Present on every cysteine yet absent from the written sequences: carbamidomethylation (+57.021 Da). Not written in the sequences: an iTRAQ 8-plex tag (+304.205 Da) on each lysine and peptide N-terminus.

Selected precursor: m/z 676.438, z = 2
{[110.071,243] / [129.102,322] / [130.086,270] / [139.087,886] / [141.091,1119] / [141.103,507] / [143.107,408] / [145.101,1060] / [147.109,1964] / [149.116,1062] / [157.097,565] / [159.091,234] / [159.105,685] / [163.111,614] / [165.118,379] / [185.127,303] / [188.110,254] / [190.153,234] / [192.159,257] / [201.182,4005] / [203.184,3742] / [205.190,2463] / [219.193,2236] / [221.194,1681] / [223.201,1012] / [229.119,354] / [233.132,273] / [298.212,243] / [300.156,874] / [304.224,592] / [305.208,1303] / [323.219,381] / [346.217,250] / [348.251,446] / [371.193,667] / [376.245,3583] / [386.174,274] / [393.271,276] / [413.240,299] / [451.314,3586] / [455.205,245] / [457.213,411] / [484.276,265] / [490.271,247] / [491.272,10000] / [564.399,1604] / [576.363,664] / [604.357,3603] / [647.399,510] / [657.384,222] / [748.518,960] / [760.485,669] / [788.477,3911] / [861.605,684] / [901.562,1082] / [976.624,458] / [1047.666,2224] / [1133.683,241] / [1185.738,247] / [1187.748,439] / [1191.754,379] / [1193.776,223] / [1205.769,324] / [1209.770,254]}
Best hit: ADIALLK
Posterior probability: 70%
Not ruled out: ADIALIK (15%)
Ions assigned (first sequence): 185.127 = internal IA, 229.119 = internal DI, 298.212 = internal IAL, 300.156 = internal DIA, 305.208 = intact tag, 348.251 = a1, 376.245 = b1, 413.240 = internal DIAL, 451.314 = y1, 491.272 = b2, 564.399 = y2, 576.363 = a3, 604.357 = b3, 657.384 = b4-H2O, 748.518 = y4, 760.485 = a5, 788.477 = b5, 861.605 = y5, 901.562 = b6, 976.624 = y6

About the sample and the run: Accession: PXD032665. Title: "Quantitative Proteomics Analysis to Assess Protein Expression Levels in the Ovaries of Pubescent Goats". Source species: Capra hircus. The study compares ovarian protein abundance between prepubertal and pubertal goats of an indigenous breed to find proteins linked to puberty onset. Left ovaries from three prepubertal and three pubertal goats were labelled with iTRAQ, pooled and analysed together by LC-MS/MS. Experimental condition: strain: Anhui white goat; material: ovary; itraq mix: prepubertal and pubertal ovaries. For digestion, trypsin was used. Instrument for these spectra: Q Exactive HF.